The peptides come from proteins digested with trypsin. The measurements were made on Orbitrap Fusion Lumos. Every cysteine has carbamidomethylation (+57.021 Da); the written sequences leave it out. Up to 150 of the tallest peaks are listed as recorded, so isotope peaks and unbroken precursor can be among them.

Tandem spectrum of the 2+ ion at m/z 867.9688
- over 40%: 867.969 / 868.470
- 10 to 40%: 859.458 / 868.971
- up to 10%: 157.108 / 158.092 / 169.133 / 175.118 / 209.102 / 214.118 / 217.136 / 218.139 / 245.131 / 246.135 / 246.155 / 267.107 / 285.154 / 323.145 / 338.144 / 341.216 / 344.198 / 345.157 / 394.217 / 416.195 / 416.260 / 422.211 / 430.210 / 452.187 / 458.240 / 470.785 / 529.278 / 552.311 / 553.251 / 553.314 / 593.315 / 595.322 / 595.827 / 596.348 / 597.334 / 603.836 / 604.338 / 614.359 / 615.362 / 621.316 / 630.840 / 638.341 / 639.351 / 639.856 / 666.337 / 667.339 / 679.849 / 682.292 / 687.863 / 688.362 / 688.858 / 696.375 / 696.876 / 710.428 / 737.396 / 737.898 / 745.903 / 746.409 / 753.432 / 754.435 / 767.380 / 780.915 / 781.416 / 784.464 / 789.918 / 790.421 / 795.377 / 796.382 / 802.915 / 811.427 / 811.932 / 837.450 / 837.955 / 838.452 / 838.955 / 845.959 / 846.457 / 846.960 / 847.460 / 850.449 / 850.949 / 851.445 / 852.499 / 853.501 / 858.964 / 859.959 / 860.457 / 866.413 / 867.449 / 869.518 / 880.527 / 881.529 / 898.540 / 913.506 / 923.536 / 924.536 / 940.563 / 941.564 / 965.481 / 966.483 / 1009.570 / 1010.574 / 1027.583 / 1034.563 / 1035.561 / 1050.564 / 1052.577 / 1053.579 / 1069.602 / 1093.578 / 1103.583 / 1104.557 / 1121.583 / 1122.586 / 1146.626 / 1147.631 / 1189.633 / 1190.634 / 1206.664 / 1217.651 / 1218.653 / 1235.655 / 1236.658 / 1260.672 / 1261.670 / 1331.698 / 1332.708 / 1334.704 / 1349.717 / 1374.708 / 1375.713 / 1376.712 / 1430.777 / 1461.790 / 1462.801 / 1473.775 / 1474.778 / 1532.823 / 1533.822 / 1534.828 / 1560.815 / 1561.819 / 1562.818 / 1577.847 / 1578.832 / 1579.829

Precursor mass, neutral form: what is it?
Neutral mass = 2 × (m/z − 1.00728) = 1733.923 Da.

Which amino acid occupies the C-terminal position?
Arginine, i.e. R.

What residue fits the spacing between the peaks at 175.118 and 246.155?
The step is 71.037; alanine (A) has residue mass 71.037 and matches it.

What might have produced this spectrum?
IMVNAHEAVRPTGIAR (prob. 99%)

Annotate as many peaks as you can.
867.969 is prec^2+, 868.470 is prec^2+ isotope, 868.971 is prec^2+ 2nd isotope, 859.458 is prec-NH3^2+, 859.959 is prec-NH3^2+ isotope, 175.118 is y1, 614.359 is y6, 1052.577 is y10-NH3, 923.536 is y9-NH3, 245.131 is b2, 217.136 is a2, 1189.633 is y11-NH3, 795.377 is b7, 1532.823 is a15, 858.964 is prec-H2O^2+, 860.457 is prec-NH3^2+ 2nd isotope, 1053.579 is y10-NH3 isotope, 1533.822 is a15 isotope, 753.432 is y7-NH3, 1190.634 is y11-NH3 isotope, 924.536 is y9-NH3 isotope, 1374.708 is y13-NH3, 852.499 is y8-NH3, 1121.583 is b10, 1561.819 is b15 isotope, 1560.815 is b15, 666.337 is b6, 639.351 is y12^2+, 603.836 is y11^2+, 1260.672 is y12-NH3, 667.339 is b6 isotope, 638.341 is a6, 746.409 is y14^2+ isotope, 940.563 is y9, 595.322 is y11-NH3^2+, 745.903 is y14^2+, 737.396 is y14-NH3^2+, 1375.713 is y13-NH3 isotope, 615.362 is y6 isotope, 965.481 is b9, 687.863 is y13-NH3^2+, 1473.775 is y14-NH3, 1122.586 is b10 isotope, 696.375 is y13^2+, 737.898 is y14-NH3^2+ isotope, 639.856 is y12^2+ isotope, 688.362 is y13-NH3^2+ isotope, 529.278 is b5, 1261.670 is y12-NH3 isotope, 811.427 is y15^2+, 416.195 is internal-MVNA, 696.876 is y13^2+ isotope, 345.157 is internal-MVN, 338.144 is internal-AHE, 214.118 is internal-VN, 597.334 is y6-NH3, 470.785 is y9^2+, 1104.557 is b10-NH3, 811.932 is y15^2+ isotope, 853.501 is y8-NH3 isotope, 802.915 is y15-NH3^2+, 344.198 is b3, 1474.778 is y14-NH3 isotope, 458.240 is b4, 285.154 is internal-VNA, 267.107 is internal-HE, 1069.602 is y10, 246.155 is y2, 966.483 is b9 isotope, 1534.828 is a15 2nd isotope, 1206.664 is y11, 679.849 is b13-H2O^2+, 796.382 is b7 isotope, 941.564 is y9 isotope, 452.187 is internal-NAHE, 1376.712 is y13-NH3 2nd isotope, 157.108 is y1-H2O, 1562.818 is b15 2nd isotope, 218.139 is a2 isotope, 158.092 is y1-NH3, 781.416 is b15^2+ isotope, 246.135 is b2 isotope, 780.915 is b15^2+, 604.338 is y11^2+ isotope, 416.260 is y4, 595.827 is y11-NH3^2+ isotope, 688.858 is y13-NH3^2+ 2nd isotope, 209.102 is internal-AH, 754.435 is y7-NH3 isotope, 596.348 is y6-H2O, 767.380 is a7, 422.211 is internal-VNAH, 630.840 is y12-NH3^2+, 323.145 is internal-NAH

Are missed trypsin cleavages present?
The peptide contains none.

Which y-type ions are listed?
y1, y2, y4, y6, y9, y10, y11, y12, y13, y14 and y15.

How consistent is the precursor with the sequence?
Theoretical m/z = 867.9752, thus error = -7.4 ppm.

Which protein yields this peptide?
Candidate alpha-glucosidase Glycoside hydrolase family 97 (Fjoh_4429, A5FBI0), residues 479 to 494 (shared; other genes: 1).